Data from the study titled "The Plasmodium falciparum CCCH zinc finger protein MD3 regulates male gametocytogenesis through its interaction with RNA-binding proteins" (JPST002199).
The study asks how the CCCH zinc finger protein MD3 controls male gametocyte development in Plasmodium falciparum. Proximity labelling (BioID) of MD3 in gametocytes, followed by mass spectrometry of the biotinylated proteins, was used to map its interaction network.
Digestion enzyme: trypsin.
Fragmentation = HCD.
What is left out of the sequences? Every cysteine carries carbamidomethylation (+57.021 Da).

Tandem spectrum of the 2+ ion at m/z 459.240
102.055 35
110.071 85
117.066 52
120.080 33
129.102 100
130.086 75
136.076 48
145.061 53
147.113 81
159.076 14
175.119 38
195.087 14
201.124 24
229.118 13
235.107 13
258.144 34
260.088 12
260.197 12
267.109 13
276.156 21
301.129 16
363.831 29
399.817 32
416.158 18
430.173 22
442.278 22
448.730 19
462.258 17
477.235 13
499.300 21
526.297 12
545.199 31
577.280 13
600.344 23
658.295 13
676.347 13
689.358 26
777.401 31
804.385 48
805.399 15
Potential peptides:
#1 IDYHELK | 98%
Modifications: none
Molecular formula: C42H64N10O13
Theoretical neutral mass: 916.4654 Da
Matched intensity: 52%
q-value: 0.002
Observed mass: 916.465 Da
Annotation: y1 +K (147.113) | y2 +L (260.197) | y4 +HE (526.297) | y5 +Y (689.358) | y6 +D (804.385) | b2 +ID (229.118) | y1-H2O (129.102) | y1-NH3 (130.086) | a2 (201.124) | int(DYH) (416.158) | int(YHE) (430.173) | int(DYHE) (545.199) | imm(E) (102.055) | imm(H) (110.071) | imm(Y) (136.076)